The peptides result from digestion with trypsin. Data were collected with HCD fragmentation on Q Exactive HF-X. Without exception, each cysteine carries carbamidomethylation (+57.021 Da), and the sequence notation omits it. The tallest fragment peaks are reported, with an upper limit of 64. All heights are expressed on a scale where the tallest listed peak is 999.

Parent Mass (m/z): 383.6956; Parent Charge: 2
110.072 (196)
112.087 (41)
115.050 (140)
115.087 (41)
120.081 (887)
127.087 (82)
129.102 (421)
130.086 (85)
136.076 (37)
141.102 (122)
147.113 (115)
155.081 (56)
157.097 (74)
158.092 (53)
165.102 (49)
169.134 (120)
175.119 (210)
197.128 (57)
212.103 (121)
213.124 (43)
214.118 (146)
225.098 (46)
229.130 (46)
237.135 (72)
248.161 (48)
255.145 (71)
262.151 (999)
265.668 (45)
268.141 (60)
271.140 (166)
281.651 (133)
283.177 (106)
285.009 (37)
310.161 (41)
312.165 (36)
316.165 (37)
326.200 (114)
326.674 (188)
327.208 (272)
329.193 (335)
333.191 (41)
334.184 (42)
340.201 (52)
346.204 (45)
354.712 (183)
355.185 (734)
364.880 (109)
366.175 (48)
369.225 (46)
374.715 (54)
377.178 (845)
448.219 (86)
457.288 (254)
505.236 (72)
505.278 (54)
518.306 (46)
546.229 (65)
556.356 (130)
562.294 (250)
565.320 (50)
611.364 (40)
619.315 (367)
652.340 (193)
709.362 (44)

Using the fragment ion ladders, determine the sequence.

The precursor ion at m/z 383.6956 carries charge 2+, so its neutral mass is 765.377 Da.

Take water plus a proton (19.018) as the start and read the y series from the C-terminus:
y1 175.119: +156.101 = R
y2 262.151: +87.032 = S
y3 377.178: +115.027 = D
y4 505.278: +128.100 = K
y5 562.294: +57.016 = G
y6 709.362: +147.068 = F
The whole peptide (MH+) lies 57.02 above the last y ion, matching G

The match is GFGKDSR (calculated mass 765.377 Da).

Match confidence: 0.99
Marked peaks:
mz,ion
262.151,y2
120.081,immonium F
377.178,y3
355.185,y6++
562.294,y5
175.119,y1
281.651,y5++
448.219,int(FGKD)
505.236,b5
505.278,y4
158.092,y1-NH3
709.362,y6
333.191,int(FGK)
112.087,immonium R-NH3